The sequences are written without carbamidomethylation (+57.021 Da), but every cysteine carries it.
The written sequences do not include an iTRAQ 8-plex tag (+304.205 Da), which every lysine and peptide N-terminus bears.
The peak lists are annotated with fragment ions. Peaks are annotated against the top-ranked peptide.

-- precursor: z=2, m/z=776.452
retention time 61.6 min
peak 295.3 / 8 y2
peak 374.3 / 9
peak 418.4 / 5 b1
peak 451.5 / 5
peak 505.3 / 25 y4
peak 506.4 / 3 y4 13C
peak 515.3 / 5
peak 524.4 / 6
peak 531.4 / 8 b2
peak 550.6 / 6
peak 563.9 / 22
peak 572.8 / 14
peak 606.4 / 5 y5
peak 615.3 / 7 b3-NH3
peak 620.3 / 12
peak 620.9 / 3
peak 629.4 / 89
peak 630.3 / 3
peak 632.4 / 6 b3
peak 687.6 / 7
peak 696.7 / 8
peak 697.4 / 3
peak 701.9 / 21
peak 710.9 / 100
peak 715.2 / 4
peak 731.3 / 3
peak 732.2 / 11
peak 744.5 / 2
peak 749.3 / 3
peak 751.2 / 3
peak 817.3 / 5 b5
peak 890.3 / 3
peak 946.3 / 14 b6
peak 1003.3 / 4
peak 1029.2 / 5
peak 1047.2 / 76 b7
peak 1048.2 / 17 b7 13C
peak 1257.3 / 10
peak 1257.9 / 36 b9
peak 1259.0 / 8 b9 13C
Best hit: LLTGQETPLYI (confidence 0.99)
PTMs: only the fixed ones; Chemical formula: C65[13C]7H118N15[15N]O21; Bond coverage: 7 of 10; Protein: Amyloid-beta A4 precursor protein-binding family A member 2 (Apba2, O35431); Protein positions: 740-750; Observed mass: 1550.889 Da; Stretches of unproven order: G4-Q5, P8-L9, Y10-I11

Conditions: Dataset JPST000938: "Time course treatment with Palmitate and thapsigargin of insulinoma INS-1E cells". Taxon: Rattus rattus. Sample conditions: material: INS-1E insulinoma cells; strain: INS-1E. The protease used was trypsin. Setup: LTQ Orbitrap Velos, CID. MS2 resolution: low (0.5 m/z tolerance).